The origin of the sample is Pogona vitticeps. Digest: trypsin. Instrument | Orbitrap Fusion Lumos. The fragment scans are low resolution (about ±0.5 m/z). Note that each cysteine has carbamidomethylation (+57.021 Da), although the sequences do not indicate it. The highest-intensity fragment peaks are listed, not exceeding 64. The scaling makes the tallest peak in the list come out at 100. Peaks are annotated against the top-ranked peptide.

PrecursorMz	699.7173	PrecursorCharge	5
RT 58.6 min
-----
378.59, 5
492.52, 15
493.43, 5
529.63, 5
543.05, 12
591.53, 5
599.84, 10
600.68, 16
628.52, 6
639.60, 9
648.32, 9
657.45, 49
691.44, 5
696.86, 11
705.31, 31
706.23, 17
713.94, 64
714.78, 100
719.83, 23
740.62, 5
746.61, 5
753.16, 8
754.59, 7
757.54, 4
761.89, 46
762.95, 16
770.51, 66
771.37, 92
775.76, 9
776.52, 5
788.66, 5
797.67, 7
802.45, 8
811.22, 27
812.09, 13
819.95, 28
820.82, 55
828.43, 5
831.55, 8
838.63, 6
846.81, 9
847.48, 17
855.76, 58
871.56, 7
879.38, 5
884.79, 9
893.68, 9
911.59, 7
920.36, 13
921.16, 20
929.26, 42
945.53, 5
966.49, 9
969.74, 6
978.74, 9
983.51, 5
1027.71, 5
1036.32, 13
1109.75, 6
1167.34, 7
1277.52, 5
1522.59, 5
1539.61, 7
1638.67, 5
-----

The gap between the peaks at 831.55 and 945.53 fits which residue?
Between the peaks lies a gap of 113.98, matching asparagine (N), for which the residue mass is 114.04.

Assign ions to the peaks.
- y4, 628.52
- y5, 757.54
- y7, 983.51
- y7++, 492.52
- y8++, 543.05
- y9++, 599.84
- y11++, 713.94
- y14++, 855.76
- y17++, 1036.32
- y18++, 1109.75
- y19++, 1167.34
- b8, 831.55
- b9, 945.53
- b12, 1277.52
- b12++, 639.60
- b16++, 893.68
- y7-NH3, 966.49
- b14++ or y12++, 770.51
- b15++ or y13++, 819.95
- b16-H2O++ or b16-NH3++, 884.79
- y15++ or b17++, 929.26
- y16++ or b18++, 978.74

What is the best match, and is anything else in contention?
IKASEGMNNGCDFDVFAVINNNTPEEHRCR
Match confidence: 99%

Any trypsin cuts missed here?
The missed-cleavage count is 2, with no cut after K2 and R28.